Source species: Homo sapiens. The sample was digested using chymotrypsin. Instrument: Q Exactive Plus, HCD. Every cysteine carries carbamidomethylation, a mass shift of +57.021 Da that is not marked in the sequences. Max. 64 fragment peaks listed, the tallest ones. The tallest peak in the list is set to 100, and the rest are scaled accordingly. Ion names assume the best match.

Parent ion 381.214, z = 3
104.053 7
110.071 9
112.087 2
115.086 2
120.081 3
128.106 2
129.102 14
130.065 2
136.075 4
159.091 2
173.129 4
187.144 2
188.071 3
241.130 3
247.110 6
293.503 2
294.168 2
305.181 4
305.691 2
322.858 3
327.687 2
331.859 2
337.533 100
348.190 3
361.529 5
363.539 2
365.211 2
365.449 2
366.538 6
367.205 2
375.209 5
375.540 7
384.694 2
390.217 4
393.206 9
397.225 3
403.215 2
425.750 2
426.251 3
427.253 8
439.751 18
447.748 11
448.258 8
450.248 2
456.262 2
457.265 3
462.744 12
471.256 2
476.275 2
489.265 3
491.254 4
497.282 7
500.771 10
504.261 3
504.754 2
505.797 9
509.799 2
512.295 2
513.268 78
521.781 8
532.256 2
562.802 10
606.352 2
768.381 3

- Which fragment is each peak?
  y_8-NH3^2: 513.268
b_7-NH3^2: 439.751
y_7-NH3^2: 462.744
y_6^2: 393.206
y_8^2: 521.781
b_7^2: 448.258
prec-NH3^3: 375.540
M immonium: 104.053
y_2: 247.110
prec-H2O^3: 375.209
a_2: 173.129
y_6-NH3: 768.381
y_8^3: 348.190
R-NH3 immonium: 112.087
y_4: 532.256
b_5^2: 305.691
y_3: 403.215
y_7^2: 471.256
y_6-NH3^2: 384.694

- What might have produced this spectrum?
  * VTRPRERPM: secure, 99%